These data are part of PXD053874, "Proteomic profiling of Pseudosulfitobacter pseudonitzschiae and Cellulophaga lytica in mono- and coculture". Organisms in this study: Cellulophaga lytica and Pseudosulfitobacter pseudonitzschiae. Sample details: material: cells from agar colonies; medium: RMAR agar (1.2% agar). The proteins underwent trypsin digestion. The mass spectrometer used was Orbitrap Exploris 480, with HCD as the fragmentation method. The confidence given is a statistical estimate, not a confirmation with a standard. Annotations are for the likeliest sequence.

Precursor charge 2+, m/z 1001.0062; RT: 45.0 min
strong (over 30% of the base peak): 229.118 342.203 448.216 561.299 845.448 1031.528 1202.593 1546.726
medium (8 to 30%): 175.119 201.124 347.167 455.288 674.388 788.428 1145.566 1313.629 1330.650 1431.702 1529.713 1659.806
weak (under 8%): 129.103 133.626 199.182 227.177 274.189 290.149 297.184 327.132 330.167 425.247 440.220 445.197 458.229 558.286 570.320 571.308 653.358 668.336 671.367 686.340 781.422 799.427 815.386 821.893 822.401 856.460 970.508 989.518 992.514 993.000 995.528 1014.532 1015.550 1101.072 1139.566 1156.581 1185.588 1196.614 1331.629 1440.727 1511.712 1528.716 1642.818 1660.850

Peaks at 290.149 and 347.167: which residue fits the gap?
Gap: 57.018 | Match: glycine (G) | Residue mass: 57.021

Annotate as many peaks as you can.
175.119	y1+
290.149	y2+
347.167	y3+
448.216	y4+
561.299	y5+
674.388	y6+
788.428	y7+
845.448	y8+
1031.528	y9+
1145.566	y10+
1202.593	y11+
1330.650	y12+
1431.702	y13+
1546.726	y14+
1659.806	y15+
229.118	b2+
342.203	b3+
455.288	b4+
570.320	b5+
671.367	b6+
799.427	b7+
1440.727	b13+
1313.629	y12-NH3+
1528.716	y14-H2O+
1529.713	y14-NH3+
821.893	y15-NH3++
653.358	b6-H2O+
201.124	a2+
199.182	int. LL-CO
227.177	int. LL
330.167	int. IDT
822.401	y15-NH3++ isotope

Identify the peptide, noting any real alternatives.
1. DLLIDTQGNWGNILTGDR | 99%